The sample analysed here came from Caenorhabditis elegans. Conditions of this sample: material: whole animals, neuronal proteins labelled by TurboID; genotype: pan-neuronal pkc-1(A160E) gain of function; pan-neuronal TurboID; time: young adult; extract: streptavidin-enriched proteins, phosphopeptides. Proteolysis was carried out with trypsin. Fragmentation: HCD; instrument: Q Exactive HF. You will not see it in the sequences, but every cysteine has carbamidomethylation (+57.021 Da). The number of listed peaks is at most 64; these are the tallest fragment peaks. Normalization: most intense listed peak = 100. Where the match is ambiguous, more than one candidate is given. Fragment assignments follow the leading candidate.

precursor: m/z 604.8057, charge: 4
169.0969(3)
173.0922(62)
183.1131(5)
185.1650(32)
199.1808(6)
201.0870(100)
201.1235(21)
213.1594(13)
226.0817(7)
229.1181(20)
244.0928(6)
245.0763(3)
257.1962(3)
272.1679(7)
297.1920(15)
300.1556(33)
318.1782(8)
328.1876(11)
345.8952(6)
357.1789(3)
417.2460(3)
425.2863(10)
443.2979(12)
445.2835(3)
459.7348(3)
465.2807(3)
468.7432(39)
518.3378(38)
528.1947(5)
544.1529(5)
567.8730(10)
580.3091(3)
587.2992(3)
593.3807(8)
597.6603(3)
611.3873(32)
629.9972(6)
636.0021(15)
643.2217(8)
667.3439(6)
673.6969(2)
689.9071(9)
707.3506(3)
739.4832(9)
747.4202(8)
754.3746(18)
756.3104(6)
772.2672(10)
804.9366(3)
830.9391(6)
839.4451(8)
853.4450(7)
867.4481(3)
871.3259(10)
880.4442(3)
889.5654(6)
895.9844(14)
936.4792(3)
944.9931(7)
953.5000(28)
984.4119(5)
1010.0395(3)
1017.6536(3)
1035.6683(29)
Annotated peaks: {"PA internal": 169.0969, "a(2)": 173.0922, "VI-CO internal": 185.1650, "b(2)": 201.0870, "EV-CO internal": 201.1235, "VI internal": 213.1594, "EV internal": 229.1181, "DE internal": 245.0763, "y(2)-H2O": 257.1962, "PAK internal": 297.1920, "b(3)": 300.1556, "VID internal": 328.1876, "y(10)+++": 345.8952, "y(4)-H2O": 425.2863, "y(4)": 443.2979, "PAPAK internal": 465.2807, "y(10)++": 518.3378, "y(11)++": 567.8730, "prec-H3PO4++++": 580.3091, "PAKKPA internal": 593.3807, "y(6)": 611.3873, "y(13)++": 689.9071, "y(7)": 739.4832, "y(14)++": 747.4202, "y(15)++": 804.9366, "y(16)-H3PO4++": 839.4451, "y(17)-H3PO4++": 895.9844, "y(18)-H3PO4++": 953.5000, "y(19)-H3PO4++": 1010.0395, "y(10)": 1035.6683}
Putative peptide: AEVIDLS(+79.97)DDDEVPAKKPAPAKK
Posterior probability: 0.99
Competing matches: none
Modified residues: phosphorylation on S7 | Chemical formula: C102H171N26O39P | Share of listed intensity explained: 70% | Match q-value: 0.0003 | Protein's organism: Caenorhabditis elegans | Neutral mass: 2415.194 Da | Residues the ladder does not order: A1-E2, I4-S7, D10-E11, P13-K15, P17-A18, P19-K22